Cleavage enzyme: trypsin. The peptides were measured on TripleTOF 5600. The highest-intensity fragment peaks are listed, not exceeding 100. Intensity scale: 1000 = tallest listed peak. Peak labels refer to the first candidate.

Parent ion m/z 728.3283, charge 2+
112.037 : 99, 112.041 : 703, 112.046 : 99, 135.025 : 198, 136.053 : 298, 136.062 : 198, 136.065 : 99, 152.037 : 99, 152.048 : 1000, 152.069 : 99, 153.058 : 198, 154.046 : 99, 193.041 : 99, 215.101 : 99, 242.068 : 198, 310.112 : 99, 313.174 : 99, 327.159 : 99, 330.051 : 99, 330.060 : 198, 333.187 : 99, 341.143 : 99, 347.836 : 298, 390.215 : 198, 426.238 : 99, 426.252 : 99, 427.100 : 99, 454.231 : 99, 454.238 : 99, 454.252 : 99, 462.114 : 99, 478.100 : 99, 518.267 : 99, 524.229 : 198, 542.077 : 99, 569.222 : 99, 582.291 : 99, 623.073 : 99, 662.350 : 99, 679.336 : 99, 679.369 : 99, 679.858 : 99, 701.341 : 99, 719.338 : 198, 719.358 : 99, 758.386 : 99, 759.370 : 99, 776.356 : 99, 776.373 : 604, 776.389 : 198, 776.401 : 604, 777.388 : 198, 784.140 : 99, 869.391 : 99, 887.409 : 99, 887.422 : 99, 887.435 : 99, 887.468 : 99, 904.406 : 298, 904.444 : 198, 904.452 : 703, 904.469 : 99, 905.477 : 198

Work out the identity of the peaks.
[(333.187, "y(3)"), (390.215, "y(4)"), (518.267, "y(5)"), (719.338, "y(8)"), (776.373, "y(9)"), (904.406, "y(10)"), (215.101, "b(2)"), (701.341, "y(8)-H2O"), (887.409, "y(10)-NH3"), (341.143, "b(4)-H3PO4"), (454.231, "b(5)-H3PO4"), (582.291, "b(6)-H3PO4"), (679.336, "precursor-H3PO4²⁺")]

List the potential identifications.
VDS[Phospho]GLQGGGSQGGTR (0.99)

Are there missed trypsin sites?
None were missed.

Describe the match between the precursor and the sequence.
Error in ppm: +18.5 (calculated m/z 728.3148).

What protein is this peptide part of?
GYF domain-containing protein (CHLRE_04g225350v5, A0A2K3DUJ0), residues 278 to 292.

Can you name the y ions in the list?
y3, y4, y5, y8, y9 and y10.